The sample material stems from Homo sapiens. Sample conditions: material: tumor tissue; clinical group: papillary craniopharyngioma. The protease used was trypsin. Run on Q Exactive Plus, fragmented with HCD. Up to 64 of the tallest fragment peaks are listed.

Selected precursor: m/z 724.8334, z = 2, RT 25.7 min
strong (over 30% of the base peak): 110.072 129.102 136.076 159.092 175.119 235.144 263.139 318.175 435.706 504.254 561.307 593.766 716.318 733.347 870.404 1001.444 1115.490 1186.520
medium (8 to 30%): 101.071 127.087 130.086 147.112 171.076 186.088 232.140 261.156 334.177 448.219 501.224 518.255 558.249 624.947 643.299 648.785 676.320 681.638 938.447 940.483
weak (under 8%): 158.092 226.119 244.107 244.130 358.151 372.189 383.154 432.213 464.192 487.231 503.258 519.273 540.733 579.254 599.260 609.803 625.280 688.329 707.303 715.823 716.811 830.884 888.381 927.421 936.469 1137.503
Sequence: YVANMHGDETVGR (secure)
PTMs: none | Theoretical neutral mass: 1447.6514 Da | Precursor error: +0.6 ppm | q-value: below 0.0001 | Organism: Homo sapiens | Order not shown by the fragments: E9-V11
Explained peaks: imm. H = 110.072, imm. Y = 136.076, y1-NH3 = 158.092, y1 = 175.119, int AN = 186.088, y2 = 232.140, a2 = 235.144, b2 = 263.139, b3 = 334.177, y8++ = 435.706, b4 = 448.219, y9++ = 501.224, y10++ = 558.249, y5 = 561.307, b5 = 579.254, y11++ = 593.766, y12++ = 643.299, y6 = 676.320, prec-H2O++ = 715.823, b6 = 716.318, y7 = 733.347, y8 = 870.404, y9 = 1001.444, y10 = 1115.490, y11 = 1186.520